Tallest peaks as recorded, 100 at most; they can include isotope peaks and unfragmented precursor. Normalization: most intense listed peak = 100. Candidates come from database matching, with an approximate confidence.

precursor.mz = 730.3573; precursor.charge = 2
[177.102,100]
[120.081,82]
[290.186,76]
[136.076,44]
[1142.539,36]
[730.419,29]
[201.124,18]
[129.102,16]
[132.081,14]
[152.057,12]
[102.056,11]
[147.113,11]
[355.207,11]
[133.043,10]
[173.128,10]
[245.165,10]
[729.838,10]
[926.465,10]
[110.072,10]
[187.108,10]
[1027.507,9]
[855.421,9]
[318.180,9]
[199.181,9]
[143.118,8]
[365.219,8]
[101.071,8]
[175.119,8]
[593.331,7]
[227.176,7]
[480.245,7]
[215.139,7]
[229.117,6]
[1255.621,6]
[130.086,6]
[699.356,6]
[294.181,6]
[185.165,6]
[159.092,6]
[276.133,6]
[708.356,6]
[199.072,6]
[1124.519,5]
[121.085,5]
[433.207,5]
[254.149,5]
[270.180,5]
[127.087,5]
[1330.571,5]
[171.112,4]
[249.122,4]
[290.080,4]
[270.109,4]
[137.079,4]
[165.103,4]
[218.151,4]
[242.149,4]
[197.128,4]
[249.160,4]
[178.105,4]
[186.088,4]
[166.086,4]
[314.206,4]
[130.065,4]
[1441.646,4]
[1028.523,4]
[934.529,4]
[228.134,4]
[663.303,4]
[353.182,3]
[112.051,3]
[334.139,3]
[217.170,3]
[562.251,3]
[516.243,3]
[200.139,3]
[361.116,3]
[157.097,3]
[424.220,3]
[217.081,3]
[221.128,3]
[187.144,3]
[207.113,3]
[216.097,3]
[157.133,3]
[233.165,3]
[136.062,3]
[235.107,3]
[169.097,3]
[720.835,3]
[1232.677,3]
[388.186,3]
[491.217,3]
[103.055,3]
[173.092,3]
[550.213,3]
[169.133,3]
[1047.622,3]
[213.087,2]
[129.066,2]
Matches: {"(+57.02)-FLDTAFDLDAFK": 0.80}
Annotated peaks: 177.102 a1+; 120.081 immonium F; 290.186 a2+; 1142.539 y10+; 201.124 internal-LD-CO; 129.102 y1-H2O+; 147.113 y1+; 926.465 y8+; 1027.507 y9+; 855.421 y7+; 318.180 b2+; 365.219 y3+; 593.331 y5+; 480.245 y4+; 229.117 internal-LD; 1255.621 y11+; 130.086 y1-NH3+; 294.181 y2+; 708.356 y6+; 199.072 internal-DT-H2O; 1124.519 y10-H2O+; 121.085 immonium F 13C; 433.207 b3+; 178.105 a1+ 13C; 334.139 internal-AFD; 516.243 b4-H2O+; 217.081 internal-DT; 491.217 internal-FDLD; 173.092 internal-TA

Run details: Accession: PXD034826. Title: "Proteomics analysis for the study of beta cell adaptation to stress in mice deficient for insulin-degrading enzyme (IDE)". The sample comes from Mus musculus. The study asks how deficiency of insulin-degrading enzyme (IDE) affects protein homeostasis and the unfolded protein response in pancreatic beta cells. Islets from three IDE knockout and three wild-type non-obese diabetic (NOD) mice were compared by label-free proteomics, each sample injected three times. Sample details: strain: NOD; material: pancreatic islets. The enzyme used for digestion was trypsin. Instrument used: timsTOF. Fragment m/z values are singly charged equivalents where a charge could be assigned, and as recorded otherwise.